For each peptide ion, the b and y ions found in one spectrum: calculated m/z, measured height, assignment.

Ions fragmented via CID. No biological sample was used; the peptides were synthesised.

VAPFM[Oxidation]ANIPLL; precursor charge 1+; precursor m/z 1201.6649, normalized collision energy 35
455.323 1 y4
569.366 2 y5
633.307 2 b6
640.403 2 y6
747.349 11 b7
787.438 4 y7
860.433 2 b8
957.486 19 b9
1031.559 39 y9
1070.570 100 b10
1102.597 1 y10

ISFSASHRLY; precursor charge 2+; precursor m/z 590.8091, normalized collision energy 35
182.081 11 y1
201.123 4 b2
295.165 9 y2
338.182 2 y5(2+)
348.192 2 b3
373.701 3 y6(2+)
417.217 15 y7(2+)
435.224 2 b4
443.730 46 b8(2+)
451.266 20 y3
490.751 95 y8(2+)
500.272 100 b9(2+)
506.261 3 b5
534.267 68 y9(2+)
675.357 46 y5
730.352 6 b7
746.394 37 y6
833.426 37 y7
886.453 14 b8
980.495 13 y8
999.537 17 b9
1067.527 4 y9

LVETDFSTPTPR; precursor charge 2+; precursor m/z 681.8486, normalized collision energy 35
213.160 10 b2
272.172 19 y2
342.202 14 b3
373.219 10 y3
443.250 19 b4
470.272 100 y4
558.277 33 b5
571.320 62 y5
575.772 29 y10(2+)
625.307 10 y11(2+)
658.352 62 y6
705.345 33 b6
792.377 38 b7
805.420 48 y7
893.425 38 b8
920.447 38 y8
990.478 90 b9
1021.495 43 y9
1091.526 14 b10
1150.537 67 y10
1188.578 29 b11